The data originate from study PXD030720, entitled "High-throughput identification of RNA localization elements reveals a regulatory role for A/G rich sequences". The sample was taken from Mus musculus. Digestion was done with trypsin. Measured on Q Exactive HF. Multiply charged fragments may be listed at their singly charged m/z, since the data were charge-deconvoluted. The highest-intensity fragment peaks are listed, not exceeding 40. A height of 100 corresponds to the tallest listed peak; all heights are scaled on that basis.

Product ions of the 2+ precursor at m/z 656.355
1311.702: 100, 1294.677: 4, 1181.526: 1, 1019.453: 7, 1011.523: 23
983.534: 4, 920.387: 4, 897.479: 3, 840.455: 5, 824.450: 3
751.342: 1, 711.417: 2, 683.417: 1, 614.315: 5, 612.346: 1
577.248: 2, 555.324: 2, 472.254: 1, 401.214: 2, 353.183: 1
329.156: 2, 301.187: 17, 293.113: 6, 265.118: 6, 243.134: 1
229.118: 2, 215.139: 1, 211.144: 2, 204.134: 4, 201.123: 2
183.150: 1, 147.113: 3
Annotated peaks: 1311.70 -> p; 1011.52 -> b10; 301.19 -> y3; 840.46 -> b8; 983.53 -> a10; 204.13 -> y2; 897.48 -> b9; 147.11 -> y1; 329.16 -> b3; 711.42 -> b7; 555.32 -> b5; 472.25 -> y5; 612.35 -> b6; 683.42 -> a7
Possible sequences:
1. RGDIIGVEGNPGK, 99%
PTMs: none
Calculated monoisotopic mass: 1310.6943 Da
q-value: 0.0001
Organism: Mus musculus